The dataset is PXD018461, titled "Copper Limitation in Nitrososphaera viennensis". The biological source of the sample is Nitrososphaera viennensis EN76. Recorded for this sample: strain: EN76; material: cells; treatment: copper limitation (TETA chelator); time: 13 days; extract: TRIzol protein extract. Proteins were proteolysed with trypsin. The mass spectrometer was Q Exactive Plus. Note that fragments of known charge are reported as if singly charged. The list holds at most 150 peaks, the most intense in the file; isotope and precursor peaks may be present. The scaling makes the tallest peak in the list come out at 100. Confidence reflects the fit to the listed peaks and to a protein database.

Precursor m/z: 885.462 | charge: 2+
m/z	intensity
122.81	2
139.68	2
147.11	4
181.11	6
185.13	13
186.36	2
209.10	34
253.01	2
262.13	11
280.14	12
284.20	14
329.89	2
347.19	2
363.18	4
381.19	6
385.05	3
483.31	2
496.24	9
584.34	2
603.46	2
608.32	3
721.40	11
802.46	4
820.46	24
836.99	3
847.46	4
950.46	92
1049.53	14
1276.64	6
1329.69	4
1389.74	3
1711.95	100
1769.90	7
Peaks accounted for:
| m/z | ion |
|---|---|
| 147.11 | y_1 +K |
| 496.24 | y_4 +YGE |
| 950.46 | y_9 |
| 1049.53 | y_10 +V |
| 1276.64 | y_12 +NL |
| 1389.74 | y_13 +I |
| 209.10 | b_2 +HA |
| 280.14 | b_3 +A |
| 381.19 | b_4 +T |
| 608.32 | b_6 +IN |
| 721.40 | b_7 +L |
| 820.46 | b_8 +V |
| 262.13 | b_3-H2O |
| 363.18 | b_4-H2O |
| 802.46 | b_8-H2O |
| 181.11 | a_2 |
Sequences that fit:
1. HAATINLVPGNSVYGEK	99%
Modifications: none
Theoretical neutral mass: 1768.9108 Da
Bonds covered: 9 of 16
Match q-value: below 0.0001
Protein match: Fibrillarin-like rRNA/tRNA 2'-O-methyltransferase (flpA, A0A060HKK7)
Position in protein: 29-45
Protein's organism: Nitrososphaera viennensis
Precursor neutral mass: 1768.909 Da
Residues the ladder does not order: H1-A2, P9-V13, Y14-E16